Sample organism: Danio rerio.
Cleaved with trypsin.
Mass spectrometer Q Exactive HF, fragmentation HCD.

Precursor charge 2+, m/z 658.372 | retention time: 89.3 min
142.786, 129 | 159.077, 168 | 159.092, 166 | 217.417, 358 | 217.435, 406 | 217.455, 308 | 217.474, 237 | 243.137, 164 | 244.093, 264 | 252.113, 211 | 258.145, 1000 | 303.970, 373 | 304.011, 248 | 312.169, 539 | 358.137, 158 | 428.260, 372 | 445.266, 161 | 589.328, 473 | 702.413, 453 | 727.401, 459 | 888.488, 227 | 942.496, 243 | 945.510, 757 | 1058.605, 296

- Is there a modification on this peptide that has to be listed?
  No reportable modification.

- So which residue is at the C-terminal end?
  K = lysine.

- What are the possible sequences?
  TGVIGWISQGIGK
ID confidence: firm

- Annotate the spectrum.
  159.077 [b(2)]; 159.092 [Imm-W]; 258.145 [b(3)]; 589.328 [y(6)]; 702.413 [y(7)]; 727.401 [b(7)]; 888.488 [y(8)]; 942.496 [b(9)]; 945.510 [y(9)]; 1058.605 [y(10)]

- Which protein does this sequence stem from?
  Uncharacterized protein isoform X1 (LOC141380947, A0AC58IY22), residues 100 to 112.

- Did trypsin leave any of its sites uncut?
  No.